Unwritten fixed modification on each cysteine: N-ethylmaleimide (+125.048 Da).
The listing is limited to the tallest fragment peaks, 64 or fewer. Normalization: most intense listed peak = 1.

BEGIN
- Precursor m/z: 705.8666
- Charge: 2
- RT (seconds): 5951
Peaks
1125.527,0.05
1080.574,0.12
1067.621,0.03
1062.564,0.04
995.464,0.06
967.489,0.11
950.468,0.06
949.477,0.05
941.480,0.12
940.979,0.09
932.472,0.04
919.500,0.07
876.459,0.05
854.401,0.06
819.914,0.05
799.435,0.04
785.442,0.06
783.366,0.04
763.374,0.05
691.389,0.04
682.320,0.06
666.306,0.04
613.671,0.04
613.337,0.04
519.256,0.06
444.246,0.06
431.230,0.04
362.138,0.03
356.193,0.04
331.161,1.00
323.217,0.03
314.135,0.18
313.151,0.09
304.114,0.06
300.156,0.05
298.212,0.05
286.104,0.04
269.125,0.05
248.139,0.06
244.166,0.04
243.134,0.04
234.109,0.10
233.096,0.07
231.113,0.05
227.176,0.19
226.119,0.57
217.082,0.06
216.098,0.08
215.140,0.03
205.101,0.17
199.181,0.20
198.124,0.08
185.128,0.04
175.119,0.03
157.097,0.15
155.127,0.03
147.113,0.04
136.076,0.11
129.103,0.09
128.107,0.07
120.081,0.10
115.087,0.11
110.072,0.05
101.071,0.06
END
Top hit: ILATYYQNLPQS, probability 90%
Modified residues: none
Share of listed intensity explained: 57%
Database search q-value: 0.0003
Precursor neutral mass: 1409.719 Da
Order not shown by the fragments: T4-N8, Q11-S12
Peak assignments:
  101.071 Q immonium
  136.076 Y immonium
  185.128 internal LA
  198.124 internal PQ-CO
  199.181 a2
  216.098 y2-H2O
  217.082 y2-NH3
  226.119 internal PQ
  227.176 b2
  234.109 y2
  298.212 b3
  313.151 y3-H2O
  314.135 y3-NH3
  331.161 y3
  356.193 internal QNL
  444.246 y4
  519.256 internal YQNL
  949.477 b8-H2O
  950.468 b8-NH3
  967.489 b8
  1062.564 b9-H2O
  1080.574 b9

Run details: The sample originates from Drosophila melanogaster. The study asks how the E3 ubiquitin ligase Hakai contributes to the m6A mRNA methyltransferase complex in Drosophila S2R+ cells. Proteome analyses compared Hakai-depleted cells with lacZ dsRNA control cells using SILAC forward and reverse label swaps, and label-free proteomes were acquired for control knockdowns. Conditions of this sample: strain: S2R+; material: cells; silac mix: Hakai knockdown (heavy) vs lacZ control knockdown (light), forward. Protein cleavage by trypsin. Instrument and fragmentation method: Q Exactive Plus, HCD.